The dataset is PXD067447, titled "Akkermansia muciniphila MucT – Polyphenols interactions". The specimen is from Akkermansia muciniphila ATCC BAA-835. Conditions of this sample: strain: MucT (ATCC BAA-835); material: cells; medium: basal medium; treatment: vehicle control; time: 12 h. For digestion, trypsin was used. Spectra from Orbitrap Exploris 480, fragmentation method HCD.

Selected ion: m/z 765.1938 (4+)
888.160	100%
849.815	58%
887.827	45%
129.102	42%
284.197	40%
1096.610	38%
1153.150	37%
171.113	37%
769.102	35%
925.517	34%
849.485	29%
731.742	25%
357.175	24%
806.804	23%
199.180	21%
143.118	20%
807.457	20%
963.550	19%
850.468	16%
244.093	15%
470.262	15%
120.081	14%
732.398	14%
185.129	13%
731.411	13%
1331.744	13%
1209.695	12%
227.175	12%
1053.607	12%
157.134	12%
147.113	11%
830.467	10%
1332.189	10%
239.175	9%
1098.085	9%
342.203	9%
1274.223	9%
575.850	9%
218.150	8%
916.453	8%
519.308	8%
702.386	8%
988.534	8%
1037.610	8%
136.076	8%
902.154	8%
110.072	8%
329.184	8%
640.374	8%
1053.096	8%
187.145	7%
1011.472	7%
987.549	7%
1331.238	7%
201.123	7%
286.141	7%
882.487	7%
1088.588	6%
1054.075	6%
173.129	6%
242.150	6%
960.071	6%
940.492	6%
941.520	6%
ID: VAILDGAILSADEIRAIGELPPRDQLLAK (prob. 0.90)
Chemical formula: C136H233N37O42
Calculated mass: 3056.7234 Da
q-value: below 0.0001
Species: Akkermansia muciniphila
Ions assigned:
129.102	y1-H2O
143.118	a2
147.113	y1
157.134	internal AI-CO
171.113	b2
185.129	internal AI
199.180	internal IL-CO
201.123	y2-NH3
218.150	y2
227.175	internal IL
242.150	internal QL
244.093	internal DQ
284.197	b3
286.141	internal LDG
342.203	internal ILD
357.175	internal DQL
470.262	internal DQLL
519.308	y9^2
575.850	y10^2
640.374	b7
702.386	y19^3
731.411	y20^3
731.742	y20^3 iso1
769.102	y21^3
806.804	y22^3
830.467	y23^3
849.485	y24^3
849.815	y24^3 iso1
887.827	y25^3
888.160	y25^3 iso1
925.517	y26^3
960.071	y17^2
1037.610	y9
1053.096	y19^2
1096.610	y20^2
1153.150	y21^2
1209.695	y22^2
1331.238	y25^2
1331.744	y25^2 iso1